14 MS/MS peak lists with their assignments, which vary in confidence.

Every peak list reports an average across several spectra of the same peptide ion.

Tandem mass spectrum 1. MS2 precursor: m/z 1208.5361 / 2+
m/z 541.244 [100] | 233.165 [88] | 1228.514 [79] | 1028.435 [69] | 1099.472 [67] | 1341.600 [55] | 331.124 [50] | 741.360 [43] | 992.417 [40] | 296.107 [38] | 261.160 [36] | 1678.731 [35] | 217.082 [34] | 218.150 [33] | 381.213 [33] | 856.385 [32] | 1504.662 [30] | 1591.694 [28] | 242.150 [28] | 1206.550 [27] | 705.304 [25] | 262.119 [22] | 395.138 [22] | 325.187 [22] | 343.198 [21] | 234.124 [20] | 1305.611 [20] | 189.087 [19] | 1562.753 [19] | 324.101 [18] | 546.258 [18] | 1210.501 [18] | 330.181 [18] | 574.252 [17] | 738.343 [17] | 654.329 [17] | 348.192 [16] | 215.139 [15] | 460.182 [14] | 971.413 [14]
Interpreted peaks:
m/z 218.150: y2
m/z 381.213: y3
m/z 541.244: y4
m/z 654.329: y5
m/z 741.360: y6
m/z 856.385: y7
m/z 971.413: y8
m/z 1028.435: y9
m/z 1099.472: y10
m/z 1228.514: y11
m/z 1341.600: y12
m/z 1504.662: y13
m/z 1591.694: y14
m/z 1678.731: y15
m/z 261.160: b2
m/z 348.192: b3
m/z 738.343: b6
m/z 1210.501: y11-H2O
m/z 330.181: b3-H2O
m/z 574.252: b5-NH3
m/z 233.165: a2
m/z 189.087: int. SE-CO
m/z 217.082: int. SE
m/z 234.124: int. NF-CO
m/z 262.119: int. NF
m/z 296.107: int. C[Carbamidomethyl]Y-CO
m/z 324.101: int. C[Carbamidomethyl]Y
m/z 331.124: int. SEN
m/z 395.138: int. C[Carbamidomethyl]YA
Likeliest peptide: FISENFSSYIEAGDDSIC[Carbamidomethyl]YAK (prob. 0.99)

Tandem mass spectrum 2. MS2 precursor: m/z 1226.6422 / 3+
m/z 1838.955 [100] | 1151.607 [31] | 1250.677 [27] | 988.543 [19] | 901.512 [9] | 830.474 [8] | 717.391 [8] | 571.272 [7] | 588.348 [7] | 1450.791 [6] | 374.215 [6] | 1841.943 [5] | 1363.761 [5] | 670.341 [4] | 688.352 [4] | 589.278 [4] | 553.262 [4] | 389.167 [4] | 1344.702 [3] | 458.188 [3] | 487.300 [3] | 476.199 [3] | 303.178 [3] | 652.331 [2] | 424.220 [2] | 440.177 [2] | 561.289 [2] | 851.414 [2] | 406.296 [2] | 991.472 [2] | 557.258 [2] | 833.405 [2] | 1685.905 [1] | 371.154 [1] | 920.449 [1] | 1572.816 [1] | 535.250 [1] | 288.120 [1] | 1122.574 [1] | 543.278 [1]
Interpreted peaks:
m/z 1344.702: y13
m/z 1572.816: y15
m/z 1685.905: y16
m/z 553.262: b6
m/z 535.250: b6-H2O
Likeliest peptide: E[Glu->pyro-Glu]TAPATLKSVNDVKADEQILDIGDASAQELAEILK (prob. 0.60)

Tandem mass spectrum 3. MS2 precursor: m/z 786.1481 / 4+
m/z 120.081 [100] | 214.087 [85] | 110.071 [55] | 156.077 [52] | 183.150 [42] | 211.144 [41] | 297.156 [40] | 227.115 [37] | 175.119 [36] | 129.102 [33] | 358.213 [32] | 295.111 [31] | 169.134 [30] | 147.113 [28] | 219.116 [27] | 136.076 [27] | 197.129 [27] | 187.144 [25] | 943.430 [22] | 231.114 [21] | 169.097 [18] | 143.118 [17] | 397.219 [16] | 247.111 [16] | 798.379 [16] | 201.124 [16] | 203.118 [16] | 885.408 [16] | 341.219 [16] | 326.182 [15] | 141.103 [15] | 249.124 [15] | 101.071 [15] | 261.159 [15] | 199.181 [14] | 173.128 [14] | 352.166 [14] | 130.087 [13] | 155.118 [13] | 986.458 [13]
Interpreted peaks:
m/z 156.077: y1
m/z 227.115: y2
m/z 326.182: y3
m/z 397.219: y4
m/z 798.379: y9
m/z 885.408: y10
m/z 986.458: y11
m/z 295.111: b2
m/z 231.114: b2-CH4SO
m/z 101.071: immonium Q
m/z 110.071: immonium H
m/z 120.081: immonium F
Likeliest peptide: FM[Oxidation]AQMLTHIAGDKPVTILTATSGDTGAAVAH (prob. 0.80); FMAQM[Oxidation]LTHIAGDKPVTILTATSGDTGAAVAH (prob. 0.05)
Localization is not certain.

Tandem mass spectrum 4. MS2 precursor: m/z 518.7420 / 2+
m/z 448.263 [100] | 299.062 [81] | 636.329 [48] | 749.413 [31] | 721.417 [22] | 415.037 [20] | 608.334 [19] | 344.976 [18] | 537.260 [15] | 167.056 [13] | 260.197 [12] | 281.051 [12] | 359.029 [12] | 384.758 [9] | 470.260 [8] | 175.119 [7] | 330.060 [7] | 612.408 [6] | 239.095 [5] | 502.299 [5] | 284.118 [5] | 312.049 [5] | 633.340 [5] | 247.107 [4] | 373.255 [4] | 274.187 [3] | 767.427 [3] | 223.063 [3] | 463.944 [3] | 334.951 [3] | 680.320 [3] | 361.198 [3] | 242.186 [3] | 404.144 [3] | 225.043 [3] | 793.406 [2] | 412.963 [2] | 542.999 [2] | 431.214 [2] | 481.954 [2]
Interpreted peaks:
m/z 175.119: y1
m/z 274.187: y2
m/z 373.255: y3
m/z 502.299: y4
m/z 633.340: y5
m/z 404.144: b3
m/z 247.107: a2
Likeliest peptide: E[Glu->pyro-Glu]YEMEVVR (prob. 0.90)

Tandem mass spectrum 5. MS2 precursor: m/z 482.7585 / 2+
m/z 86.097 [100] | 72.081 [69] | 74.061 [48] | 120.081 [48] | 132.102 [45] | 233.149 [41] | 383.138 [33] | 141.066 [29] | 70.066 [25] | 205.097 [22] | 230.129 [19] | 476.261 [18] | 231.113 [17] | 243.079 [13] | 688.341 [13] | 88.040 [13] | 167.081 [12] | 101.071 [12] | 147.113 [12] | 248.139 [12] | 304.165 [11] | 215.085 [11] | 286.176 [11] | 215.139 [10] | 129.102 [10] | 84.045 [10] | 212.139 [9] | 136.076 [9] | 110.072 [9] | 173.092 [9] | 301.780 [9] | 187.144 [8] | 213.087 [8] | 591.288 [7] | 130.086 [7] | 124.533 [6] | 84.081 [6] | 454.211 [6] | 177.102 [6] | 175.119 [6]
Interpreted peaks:
m/z 132.102: y1
m/z 233.149: y2
m/z 205.097: b2
m/z 304.165: b3
m/z 215.139: y2-H2O
m/z 286.176: y3-H2O
m/z 177.102: a2
m/z 173.092: int. AT
m/z 72.081: immonium V
m/z 74.061: immonium T
m/z 86.097: immonium L/I
m/z 120.081: immonium F
Likeliest peptide: FGVAAGSAATL (prob. 0.90)

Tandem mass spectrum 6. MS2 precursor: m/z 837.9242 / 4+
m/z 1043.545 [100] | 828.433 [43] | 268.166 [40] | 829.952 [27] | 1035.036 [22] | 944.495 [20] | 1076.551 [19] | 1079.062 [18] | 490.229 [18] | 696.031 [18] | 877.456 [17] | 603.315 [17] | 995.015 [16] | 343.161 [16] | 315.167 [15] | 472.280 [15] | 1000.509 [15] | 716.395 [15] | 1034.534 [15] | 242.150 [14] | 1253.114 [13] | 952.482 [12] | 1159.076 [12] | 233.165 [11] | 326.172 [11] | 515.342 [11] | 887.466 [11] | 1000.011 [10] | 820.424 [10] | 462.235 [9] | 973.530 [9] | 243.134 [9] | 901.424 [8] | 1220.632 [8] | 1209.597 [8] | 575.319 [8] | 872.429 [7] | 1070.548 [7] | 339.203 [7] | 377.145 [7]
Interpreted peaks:
m/z 515.342: y4
m/z 829.952: y14++
m/z 887.466: y15++
m/z 944.495: y16++
m/z 995.015: y17++
m/z 1043.545: y18++
m/z 696.031: y18+++
m/z 1079.062: y19++
m/z 1159.076: y20++
m/z 1209.597: y21++
m/z 1253.114: y22++
m/z 343.161: b4
m/z 490.229: b5
m/z 603.315: b6
m/z 716.395: b7
m/z 1034.534: y18-H2O++
m/z 1035.036: y18-NH3++
m/z 1070.548: y19-NH3++
m/z 315.167: a4
m/z 462.235: a5
m/z 575.319: a6
m/z 242.150: int. IQ
m/z 243.134: int. EL
Likeliest peptide: GGDIFIIQSTC[Carbamidomethyl]APTNDNLMELVVMVDALRR (prob. 0.90)

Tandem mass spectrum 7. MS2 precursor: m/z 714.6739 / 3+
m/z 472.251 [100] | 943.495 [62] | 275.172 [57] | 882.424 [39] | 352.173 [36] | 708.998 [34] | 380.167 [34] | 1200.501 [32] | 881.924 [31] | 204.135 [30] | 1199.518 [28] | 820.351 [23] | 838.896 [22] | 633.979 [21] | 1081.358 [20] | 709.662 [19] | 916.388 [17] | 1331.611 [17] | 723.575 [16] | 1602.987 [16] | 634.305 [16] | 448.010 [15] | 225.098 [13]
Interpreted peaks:
m/z 204.135: y2
m/z 275.172: y3
m/z 943.495: y9
m/z 472.251: y9++
m/z 881.924: y17++
m/z 633.979: y18+++
m/z 380.167: b4
m/z 1199.518: b12
m/z 225.098: b3-H2O
m/z 352.173: a4
m/z 708.998: precursor-NH3+++
m/z 634.305: y18+++ M+1
m/z 882.424: y17++ M+1
m/z 1200.501: b12 M+1
Likeliest peptide: GGQHSGGNFKNDPQRASEAGK (prob. 0.60)

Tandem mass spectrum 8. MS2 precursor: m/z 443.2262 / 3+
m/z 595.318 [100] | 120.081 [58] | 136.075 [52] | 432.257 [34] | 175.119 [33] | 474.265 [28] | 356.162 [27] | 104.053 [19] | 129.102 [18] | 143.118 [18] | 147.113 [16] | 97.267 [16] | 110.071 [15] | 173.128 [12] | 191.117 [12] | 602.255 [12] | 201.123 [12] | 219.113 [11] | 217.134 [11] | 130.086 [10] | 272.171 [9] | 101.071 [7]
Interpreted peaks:
m/z 175.119: y1
m/z 432.257: y4
m/z 595.318: y5
m/z 219.113: b2
m/z 602.255: b6-H2O
m/z 191.117: a2
m/z 173.128: int. SI-CO
m/z 201.123: int. SI
m/z 120.081: immonium F
m/z 136.075: immonium Y
Likeliest peptide: FAGENTIYGSIR (prob. 0.90)

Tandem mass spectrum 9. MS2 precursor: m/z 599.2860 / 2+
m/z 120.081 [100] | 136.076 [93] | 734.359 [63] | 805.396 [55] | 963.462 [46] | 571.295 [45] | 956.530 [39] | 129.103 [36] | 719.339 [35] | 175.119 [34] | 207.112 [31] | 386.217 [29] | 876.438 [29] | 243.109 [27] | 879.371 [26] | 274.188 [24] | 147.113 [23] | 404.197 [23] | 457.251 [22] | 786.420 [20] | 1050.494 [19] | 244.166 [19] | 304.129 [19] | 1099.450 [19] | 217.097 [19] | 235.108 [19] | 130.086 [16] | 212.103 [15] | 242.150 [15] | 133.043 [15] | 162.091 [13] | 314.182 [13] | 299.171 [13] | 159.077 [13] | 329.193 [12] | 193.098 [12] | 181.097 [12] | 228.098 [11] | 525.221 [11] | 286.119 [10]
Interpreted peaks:
m/z 175.119: y1
m/z 329.193: y3
m/z 386.217: y4
m/z 457.251: y5
m/z 571.295: y6
m/z 734.359: y7
m/z 805.396: y8
m/z 876.438: y9
m/z 963.462: y10
m/z 1050.494: y11
m/z 235.108: b2
m/z 217.097: b2-H2O
m/z 304.129: b3-H2O
m/z 207.112: a2
m/z 159.077: int. SA
m/z 212.103: int. GPG
m/z 243.109: int. NAG
m/z 120.081: immonium F
m/z 136.076: immonium Y
Likeliest peptide: FSSAAYNAGPGR (prob. 0.99)

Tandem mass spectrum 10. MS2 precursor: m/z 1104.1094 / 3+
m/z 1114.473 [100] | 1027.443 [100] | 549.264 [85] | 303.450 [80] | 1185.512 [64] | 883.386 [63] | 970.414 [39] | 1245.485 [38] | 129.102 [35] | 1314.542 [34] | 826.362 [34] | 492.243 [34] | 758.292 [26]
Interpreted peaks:
m/z 492.243: y6
m/z 549.264: y7
m/z 826.362: y10
m/z 883.386: y11
m/z 970.414: y12
m/z 1027.443: y13
m/z 1114.473: y14
m/z 1185.512: y15
m/z 1314.542: y16
m/z 1245.485: b16
m/z 758.292: b20-H2O++
Likeliest peptide: GGSGGSHGGGSGFGGESGGSYGGGEEASGSGGGYGGGSGKS (prob. 0.90)

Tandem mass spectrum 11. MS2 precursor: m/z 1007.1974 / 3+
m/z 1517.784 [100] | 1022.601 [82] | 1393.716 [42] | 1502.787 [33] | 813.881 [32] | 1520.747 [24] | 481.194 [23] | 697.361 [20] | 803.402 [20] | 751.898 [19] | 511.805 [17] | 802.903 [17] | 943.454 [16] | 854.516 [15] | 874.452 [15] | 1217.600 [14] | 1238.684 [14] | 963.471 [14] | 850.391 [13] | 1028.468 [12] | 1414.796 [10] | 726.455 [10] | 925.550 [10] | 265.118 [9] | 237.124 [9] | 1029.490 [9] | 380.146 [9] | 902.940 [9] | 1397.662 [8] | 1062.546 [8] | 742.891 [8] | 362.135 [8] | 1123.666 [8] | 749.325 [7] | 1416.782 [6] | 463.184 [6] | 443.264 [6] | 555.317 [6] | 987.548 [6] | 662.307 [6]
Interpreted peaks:
m/z 443.264: y5
m/z 726.455: y8
m/z 854.516: y10
m/z 925.550: y11
m/z 1022.601: y12
m/z 511.805: y12++
m/z 1123.666: y13
m/z 1238.684: y14
m/z 1502.787: y16
m/z 751.898: y16++
m/z 1517.784: b13
m/z 742.891: y16-H2O++
m/z 237.124: int. YT-CO
m/z 265.118: int. YT
m/z 362.135: int. YTD-H2O
m/z 380.146: int. YTD
m/z 481.194: int. YTDT
Likeliest peptide: E[Glu->pyro-Glu]TLAKLFIDNFDKYTDTPAGAALVAAGPK (prob. 0.90)

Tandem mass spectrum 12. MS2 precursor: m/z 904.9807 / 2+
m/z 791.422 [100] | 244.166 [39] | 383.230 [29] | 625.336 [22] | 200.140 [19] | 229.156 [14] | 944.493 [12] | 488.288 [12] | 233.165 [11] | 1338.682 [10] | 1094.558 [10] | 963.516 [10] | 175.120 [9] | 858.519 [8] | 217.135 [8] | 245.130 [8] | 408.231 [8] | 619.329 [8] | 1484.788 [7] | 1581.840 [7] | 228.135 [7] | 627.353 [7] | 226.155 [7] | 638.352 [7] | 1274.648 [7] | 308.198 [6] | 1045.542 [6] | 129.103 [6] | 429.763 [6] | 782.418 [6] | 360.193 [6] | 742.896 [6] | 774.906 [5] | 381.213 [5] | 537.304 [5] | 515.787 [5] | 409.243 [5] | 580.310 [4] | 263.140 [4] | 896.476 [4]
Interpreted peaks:
m/z 175.120: y1
m/z 858.519: y7
m/z 429.763: y7++
m/z 515.787: y9++
m/z 580.310: y10++
m/z 774.906: y13++
m/z 408.231: b3
m/z 233.165: a2
m/z 896.476: precursor-NH3++
Likeliest peptide: FIFLEEGDIAEITRR (prob. 0.90)

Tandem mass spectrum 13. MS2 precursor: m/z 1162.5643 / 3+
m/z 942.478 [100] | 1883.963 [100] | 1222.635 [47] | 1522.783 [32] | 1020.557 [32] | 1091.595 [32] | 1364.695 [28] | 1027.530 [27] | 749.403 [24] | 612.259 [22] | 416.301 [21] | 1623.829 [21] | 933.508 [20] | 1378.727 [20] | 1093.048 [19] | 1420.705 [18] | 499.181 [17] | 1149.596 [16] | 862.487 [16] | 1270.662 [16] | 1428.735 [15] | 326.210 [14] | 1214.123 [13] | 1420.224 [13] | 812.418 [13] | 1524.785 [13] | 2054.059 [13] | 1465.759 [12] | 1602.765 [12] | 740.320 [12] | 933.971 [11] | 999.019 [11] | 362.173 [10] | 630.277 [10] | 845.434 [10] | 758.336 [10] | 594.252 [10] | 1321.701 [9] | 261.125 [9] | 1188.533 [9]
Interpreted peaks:
m/z 416.301: y3
m/z 749.403: y6
m/z 862.487: y7
m/z 1020.557: y9
m/z 1091.595: y10
m/z 1222.635: y11
m/z 1321.701: y12
m/z 1378.727: y13
m/z 1465.759: y14
m/z 1522.783: y15
m/z 1623.829: y16
m/z 812.418: y16++
m/z 1883.963: y18
m/z 942.478: y18++
m/z 999.019: y19++
m/z 2054.059: y20
m/z 1027.530: y20++
m/z 1093.048: y21++
m/z 1149.596: y22++
m/z 1214.123: y23++
m/z 1270.662: y24++
m/z 1364.695: y26++
m/z 630.277: b7
m/z 758.336: b8
m/z 1188.533: b12
m/z 1602.765: b16
m/z 933.971: y18-NH3++
m/z 499.181: b6-H2O
m/z 740.320: b8-H2O
m/z 261.125: int. PY
m/z 362.173: int. PYT
Likeliest peptide: GGEDGTLQGMLELMGLPYTGSGVMASALSMDKLR (prob. 0.99)

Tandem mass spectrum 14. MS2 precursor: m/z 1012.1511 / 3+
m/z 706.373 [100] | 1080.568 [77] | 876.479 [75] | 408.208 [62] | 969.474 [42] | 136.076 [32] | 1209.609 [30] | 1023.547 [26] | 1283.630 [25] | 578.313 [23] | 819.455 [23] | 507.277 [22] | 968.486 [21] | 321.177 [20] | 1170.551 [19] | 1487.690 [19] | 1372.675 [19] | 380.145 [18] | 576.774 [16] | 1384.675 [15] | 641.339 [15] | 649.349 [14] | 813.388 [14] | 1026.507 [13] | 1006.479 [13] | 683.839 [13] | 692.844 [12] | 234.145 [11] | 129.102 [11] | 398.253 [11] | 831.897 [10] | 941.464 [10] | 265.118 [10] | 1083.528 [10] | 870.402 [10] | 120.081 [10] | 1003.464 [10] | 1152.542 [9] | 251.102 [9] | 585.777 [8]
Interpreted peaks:
m/z 234.145: y2
m/z 321.177: y3
m/z 408.208: y4
m/z 507.277: y5
m/z 578.313: y6
m/z 649.349: y7
m/z 706.373: y8
m/z 819.455: y9
m/z 876.479: y10
m/z 1023.547: y11
m/z 1080.568: y12
m/z 1209.609: y13
m/z 1372.675: y14
m/z 1487.690: y15
m/z 398.253: b4
m/z 641.339: b6
m/z 813.388: b8
m/z 870.402: b9
m/z 969.474: b10
m/z 1026.507: b11
m/z 1083.528: b12
m/z 1170.551: b13
m/z 585.777: b13++
m/z 1283.630: b14
m/z 1384.675: b15
m/z 692.844: b15++
m/z 831.897: b17++
m/z 129.102: y1-H2O
m/z 1152.542: b13-H2O
m/z 576.774: b13-H2O++
m/z 683.839: b15-H2O++
m/z 265.118: int. TY
m/z 380.145: int. TYD
m/z 120.081: immonium F
m/z 136.076: immonium Y
Likeliest peptide: GALRQN[Deamidated]GDGVGGSITYDYEGFGIGAAVSSSK (prob. 0.99)

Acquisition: Sample: Escherichia coli. The method of fragmentation was HCD.